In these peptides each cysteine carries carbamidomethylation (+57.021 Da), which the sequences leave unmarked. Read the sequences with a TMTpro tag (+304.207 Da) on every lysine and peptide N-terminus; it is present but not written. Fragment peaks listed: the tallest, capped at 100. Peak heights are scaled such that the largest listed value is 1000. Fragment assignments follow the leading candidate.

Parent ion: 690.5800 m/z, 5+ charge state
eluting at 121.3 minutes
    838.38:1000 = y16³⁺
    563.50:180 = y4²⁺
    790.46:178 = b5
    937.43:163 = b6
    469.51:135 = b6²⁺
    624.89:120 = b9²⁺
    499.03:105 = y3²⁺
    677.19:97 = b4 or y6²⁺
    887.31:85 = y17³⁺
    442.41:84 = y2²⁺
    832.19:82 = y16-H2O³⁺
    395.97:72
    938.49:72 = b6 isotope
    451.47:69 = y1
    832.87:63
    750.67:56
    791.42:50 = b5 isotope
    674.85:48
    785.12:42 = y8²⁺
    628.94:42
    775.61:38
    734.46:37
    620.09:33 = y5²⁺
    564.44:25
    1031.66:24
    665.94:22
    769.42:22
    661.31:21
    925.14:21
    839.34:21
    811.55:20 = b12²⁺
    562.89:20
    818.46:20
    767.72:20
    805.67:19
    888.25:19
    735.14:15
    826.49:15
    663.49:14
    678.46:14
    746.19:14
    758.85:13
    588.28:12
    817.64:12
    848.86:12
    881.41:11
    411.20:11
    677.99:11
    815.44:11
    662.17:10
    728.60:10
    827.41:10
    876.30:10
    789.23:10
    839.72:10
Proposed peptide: DVSALFPDVVNCMQTDNLELKK
ID confidence: near certain
Elemental formula: C133[13C]21H253N31[15N]6O46S2; Mass error: +2.1 ppm; Bonds covered: 10 of 21; From protein: AP-1 complex subunit beta-1 (Ap1b1, O35643); Protein's organism: Mus musculus; Measured neutral mass: 3447.864 Da; Residues whose order the peaks leave open: D1-L5, P7-V9, V10-C12, M13-Q14, T15-N17

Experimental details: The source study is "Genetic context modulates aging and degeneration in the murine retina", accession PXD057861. Sample origin: Mus musculus. Proteins were cut into peptides with trypsin. The instrument in this experiment was Orbitrap Eclipse; ions were fragmented by CID. Fragments were measured at unit resolution, so match them within 0.5 m/z.